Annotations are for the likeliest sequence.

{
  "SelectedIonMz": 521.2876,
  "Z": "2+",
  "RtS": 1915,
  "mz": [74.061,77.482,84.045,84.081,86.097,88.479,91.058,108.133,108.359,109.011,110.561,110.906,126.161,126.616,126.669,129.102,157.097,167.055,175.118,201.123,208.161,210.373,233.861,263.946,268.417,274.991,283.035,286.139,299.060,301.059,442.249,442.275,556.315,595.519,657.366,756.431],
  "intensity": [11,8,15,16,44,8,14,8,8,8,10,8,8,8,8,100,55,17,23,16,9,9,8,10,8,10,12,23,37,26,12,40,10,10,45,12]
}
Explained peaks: 175.118 = y1 +R; 442.275 = y4 +PAV; 556.315 = y5 +N; 657.366 = y6 +T; 756.431 = y7 +V; 157.097 = b2 +GV; 286.139 = b3 +E; 129.102 = a2; 201.123 = internal-VT; 74.061 = imm T; 84.045 = imm E-H2O
Top candidate: GVEVTNPAVR (99%)
Modified residues: none
Elemental formula: C44H76N14O15
Monoisotopic mass: 1040.5615 Da
Mass error: -0.8 ppm
Bonds covered: 6 of 9
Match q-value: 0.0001

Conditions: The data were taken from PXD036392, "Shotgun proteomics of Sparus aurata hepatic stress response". Sample: Sparus aurata. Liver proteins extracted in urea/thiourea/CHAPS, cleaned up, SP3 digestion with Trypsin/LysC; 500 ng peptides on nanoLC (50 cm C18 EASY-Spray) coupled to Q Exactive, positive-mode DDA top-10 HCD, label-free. The sample: material: liver; trial: net handling; time: 45 days. Proteins were digested with trypsin. Tandem mass spectra were obtained on Q Exactive.